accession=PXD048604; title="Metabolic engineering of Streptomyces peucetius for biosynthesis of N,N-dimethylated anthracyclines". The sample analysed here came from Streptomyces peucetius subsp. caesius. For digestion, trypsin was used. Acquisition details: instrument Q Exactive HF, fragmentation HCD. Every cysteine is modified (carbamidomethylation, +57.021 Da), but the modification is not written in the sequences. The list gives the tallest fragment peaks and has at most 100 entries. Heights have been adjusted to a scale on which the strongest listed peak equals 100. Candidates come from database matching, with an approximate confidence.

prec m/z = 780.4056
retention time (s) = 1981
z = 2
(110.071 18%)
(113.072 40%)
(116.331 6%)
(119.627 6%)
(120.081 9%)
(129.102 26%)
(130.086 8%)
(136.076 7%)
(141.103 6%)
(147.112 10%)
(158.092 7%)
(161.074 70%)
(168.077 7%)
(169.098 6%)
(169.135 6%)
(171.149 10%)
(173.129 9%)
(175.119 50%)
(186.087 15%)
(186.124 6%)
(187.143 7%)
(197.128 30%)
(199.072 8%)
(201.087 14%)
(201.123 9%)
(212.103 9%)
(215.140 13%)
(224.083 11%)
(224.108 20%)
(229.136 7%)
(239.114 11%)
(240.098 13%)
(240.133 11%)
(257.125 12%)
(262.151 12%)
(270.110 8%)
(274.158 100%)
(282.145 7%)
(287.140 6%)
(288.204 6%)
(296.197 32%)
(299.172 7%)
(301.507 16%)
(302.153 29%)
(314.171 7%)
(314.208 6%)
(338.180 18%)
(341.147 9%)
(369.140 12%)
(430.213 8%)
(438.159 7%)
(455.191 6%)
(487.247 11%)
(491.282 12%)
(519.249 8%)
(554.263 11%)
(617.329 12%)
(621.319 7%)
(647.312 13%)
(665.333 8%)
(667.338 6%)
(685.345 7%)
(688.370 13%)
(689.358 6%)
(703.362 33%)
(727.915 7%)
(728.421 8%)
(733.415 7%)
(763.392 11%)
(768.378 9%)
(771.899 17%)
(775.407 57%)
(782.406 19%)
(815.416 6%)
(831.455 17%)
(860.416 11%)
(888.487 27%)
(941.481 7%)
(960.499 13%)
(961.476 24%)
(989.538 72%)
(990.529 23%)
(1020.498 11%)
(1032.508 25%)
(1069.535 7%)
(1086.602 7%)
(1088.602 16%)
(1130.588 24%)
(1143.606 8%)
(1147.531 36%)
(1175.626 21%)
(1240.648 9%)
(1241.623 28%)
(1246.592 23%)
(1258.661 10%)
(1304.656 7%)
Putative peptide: LTVVDATNVQQESR, probability 0.99
Calculated mass: 1558.7951 Da
Precursor error: +1.0 ppm
Matched intensity: 21%
Cleavages seen: 10 of 13
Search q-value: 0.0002
Precursor neutral mass: 1558.797 Da
Fragment assignments:
y1-NH3: 158.092
y1: 175.119
a2: 187.143
b2-H2O: 197.128
b2: 215.140
y2: 262.151
b3-H2O: 296.197
internal VVD: 314.171
b3: 314.208
y4: 519.249
y5: 647.312
precursor-NH3++: 771.899
y7: 860.416
y8: 961.476
y9: 1032.508
y10: 1147.531
y11: 1246.592